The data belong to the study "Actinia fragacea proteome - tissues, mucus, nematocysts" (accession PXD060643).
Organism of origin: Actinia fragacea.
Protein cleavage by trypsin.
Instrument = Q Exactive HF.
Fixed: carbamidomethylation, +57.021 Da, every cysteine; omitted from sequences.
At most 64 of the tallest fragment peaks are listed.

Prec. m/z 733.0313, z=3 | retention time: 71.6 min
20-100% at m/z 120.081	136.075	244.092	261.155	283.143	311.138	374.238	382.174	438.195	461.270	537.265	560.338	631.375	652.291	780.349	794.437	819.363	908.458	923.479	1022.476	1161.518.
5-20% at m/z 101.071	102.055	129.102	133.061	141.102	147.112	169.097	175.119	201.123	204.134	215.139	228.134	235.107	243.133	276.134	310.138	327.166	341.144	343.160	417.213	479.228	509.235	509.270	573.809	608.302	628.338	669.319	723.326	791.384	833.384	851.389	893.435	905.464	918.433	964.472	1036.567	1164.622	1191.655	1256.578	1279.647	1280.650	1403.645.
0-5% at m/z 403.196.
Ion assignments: y1 (147.112), y2 (204.134), y3 (261.155), y4 (374.238), y5 (461.270), y6 (560.338), y7 (631.375), y8 (794.437), y9 (923.479), y10 (1036.567), y11 (1164.622), y12 (1279.647), y17++ (908.458), b2 (311.138), b3 (382.174), b4 (479.228), b7 (819.363), b8 (918.433), b10 (1161.518), b12 (1403.645), y1-H2O (129.102), y9-H2O (905.464), y11-H2O++ (573.809), a2 (283.143), internal AP-CO (141.102), internal AP (169.097), internal SI (201.123), internal LE-CO (215.139), internal QV (228.134), internal YA (235.107), internal LE (243.133), internal DQ (244.092), internal PPD (310.138), internal PDQ (341.144), internal DQV (343.160), internal PPDQ (438.195), internal PPDQV (537.265), internal PPDQVD (652.291), imm Q (101.071), imm E (102.055), imm F (120.081), imm Y (136.075), y12 13C (1280.650)
Peptide call: FYAPPDQVDQLEYAVSIGGK (prob. 0.99)
Precursor mass error: -0.8 ppm
Explained intensity: 86%
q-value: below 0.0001